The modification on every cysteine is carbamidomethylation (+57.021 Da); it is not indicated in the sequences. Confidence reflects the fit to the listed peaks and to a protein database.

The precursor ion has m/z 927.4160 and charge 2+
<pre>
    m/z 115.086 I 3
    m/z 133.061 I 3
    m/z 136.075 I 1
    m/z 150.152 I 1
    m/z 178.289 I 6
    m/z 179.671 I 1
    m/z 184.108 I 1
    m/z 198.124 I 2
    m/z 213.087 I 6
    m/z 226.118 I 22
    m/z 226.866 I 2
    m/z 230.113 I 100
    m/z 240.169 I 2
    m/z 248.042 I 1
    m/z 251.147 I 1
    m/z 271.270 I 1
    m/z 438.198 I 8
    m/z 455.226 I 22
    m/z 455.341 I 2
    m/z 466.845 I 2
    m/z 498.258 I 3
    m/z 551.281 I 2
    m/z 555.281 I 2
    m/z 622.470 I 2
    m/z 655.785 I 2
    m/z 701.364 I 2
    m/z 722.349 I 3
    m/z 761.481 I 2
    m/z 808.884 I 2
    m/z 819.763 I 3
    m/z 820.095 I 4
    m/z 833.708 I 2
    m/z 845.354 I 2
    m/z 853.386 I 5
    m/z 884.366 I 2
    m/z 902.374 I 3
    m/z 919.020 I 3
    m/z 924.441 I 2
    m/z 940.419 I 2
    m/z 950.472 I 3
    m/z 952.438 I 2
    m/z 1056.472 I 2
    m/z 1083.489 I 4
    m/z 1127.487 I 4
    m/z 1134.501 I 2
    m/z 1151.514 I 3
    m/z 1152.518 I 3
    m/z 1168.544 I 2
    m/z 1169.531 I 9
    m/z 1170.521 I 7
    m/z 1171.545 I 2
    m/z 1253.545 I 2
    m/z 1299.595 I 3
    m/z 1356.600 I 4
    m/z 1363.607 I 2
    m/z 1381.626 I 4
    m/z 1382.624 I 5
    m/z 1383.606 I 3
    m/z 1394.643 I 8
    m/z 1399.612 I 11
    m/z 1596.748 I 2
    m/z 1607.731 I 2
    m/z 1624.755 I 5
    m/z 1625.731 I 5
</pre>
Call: TEPGIGPEGNMSTGAPQPN
Estimated confidence: 0.90
Runners-up: none
Molecular formula: C76H120N22O30S; Monoisotopic mass: 1852.8261 Da; Precursor mass error: -4.7 ppm; Share of listed intensity explained: 68%; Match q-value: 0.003; Taxon: Homo sapiens; Order not fixed by the main ion series: T1-I5, P7-N10, T13-A15, P16-Q17
Peak annotations:
y1: 133.061
int PQ-CO: 198.124
b2-H2O: 213.087
int PQ: 226.118
y2: 230.113
y4-NH3: 438.198
y4: 455.226
b5: 498.258
int PGIGPE: 551.281
b6: 555.281
a10: 924.441
b10: 952.438
b11: 1083.489
b12-H2O: 1152.518
b12: 1170.521
b13-H2O: 1253.545
y14: 1356.600
b15-H2O: 1381.626
b15-H2O isotope: 1382.624
b15: 1399.612
a17: 1596.748
b17-NH3: 1607.731
b17: 1624.755

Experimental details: The origin of the sample is Homo sapiens. Sample details: strain: IM-9; material: cells; genotype: overexpression of HA-PTTG1; treatment: anti-HA immunoprecipitation (bait HA-PTTG1); extract: anti-HA agarose immunoprecipitate, SDS-PAGE gel bands. Proteolysis was carried out with trypsin. The fragmentation method was HCD, and the measurements were made on LTQ Orbitrap.